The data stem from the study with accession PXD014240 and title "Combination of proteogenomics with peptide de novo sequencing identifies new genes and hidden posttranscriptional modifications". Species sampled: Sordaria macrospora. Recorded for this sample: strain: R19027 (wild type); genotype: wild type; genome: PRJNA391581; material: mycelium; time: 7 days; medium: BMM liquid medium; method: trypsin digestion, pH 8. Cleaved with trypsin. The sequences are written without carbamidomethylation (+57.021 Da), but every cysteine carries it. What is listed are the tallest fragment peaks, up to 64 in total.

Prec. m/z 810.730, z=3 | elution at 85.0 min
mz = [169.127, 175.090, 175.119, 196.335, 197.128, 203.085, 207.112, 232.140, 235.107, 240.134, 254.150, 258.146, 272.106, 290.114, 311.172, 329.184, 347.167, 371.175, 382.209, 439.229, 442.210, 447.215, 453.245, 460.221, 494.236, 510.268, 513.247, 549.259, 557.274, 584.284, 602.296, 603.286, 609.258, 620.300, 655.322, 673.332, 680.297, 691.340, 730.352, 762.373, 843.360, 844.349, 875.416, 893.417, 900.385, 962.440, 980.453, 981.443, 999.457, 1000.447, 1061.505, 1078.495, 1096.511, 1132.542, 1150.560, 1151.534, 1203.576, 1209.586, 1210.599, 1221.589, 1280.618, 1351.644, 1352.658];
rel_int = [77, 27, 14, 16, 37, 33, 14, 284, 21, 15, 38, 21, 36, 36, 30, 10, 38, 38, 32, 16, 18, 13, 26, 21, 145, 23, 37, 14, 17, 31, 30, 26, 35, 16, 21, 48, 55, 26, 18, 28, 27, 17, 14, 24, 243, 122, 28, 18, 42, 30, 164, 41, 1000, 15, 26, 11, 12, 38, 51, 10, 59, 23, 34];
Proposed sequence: MASVAAAAGYSVAALPVGYADFN(deam)GR (prob. 99%)
PTMs: deamidation on N23; Molecular formula: C108H164N28O34S; Theoretical neutral mass: 2429.1685 Da; Intensity explained: 87%; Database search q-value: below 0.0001; Species: Sordaria macrospora
Marked peaks: 175.119 (y1) | 232.140 (y2) | 347.167 (y3) | 494.236 (y4) | 609.258 (y5) | 680.297 (y6) | 843.360 (y7) | 900.385 (y8) | 999.457 (y9) | 1096.511 (y10) | 1209.586 (y11) | 1280.618 (y12) | 203.085 (b2) | 290.114 (b3) | 460.221 (b5) | 602.296 (b7) | 673.332 (b8) | 730.352 (b9) | 893.417 (b10) | 980.453 (b11) | 1150.560 (b13) | 1221.589 (b14) | 981.443 (y9-H2O) | 1078.495 (y10-H2O) | 272.106 (b3-H2O) | 371.175 (b4-H2O) | 442.210 (b5-H2O) | 513.247 (b6-H2O) | 584.284 (b7-H2O) | 655.322 (b8-H2O) | 875.416 (b10-H2O) | 962.440 (b11-H2O) | 1061.505 (b12-H2O) | 1132.542 (b13-H2O) | 1203.576 (b14-H2O) | 175.090 (a2) | 197.128 (PV internal) | 207.112 (YA-CO internal) | 235.107 (YA internal) | 240.134 (ASV-H2O internal) | 254.150 (PVG internal) | 258.146 (ASV internal) | 329.184 (ASVA internal) | 1210.599 (y11 13C)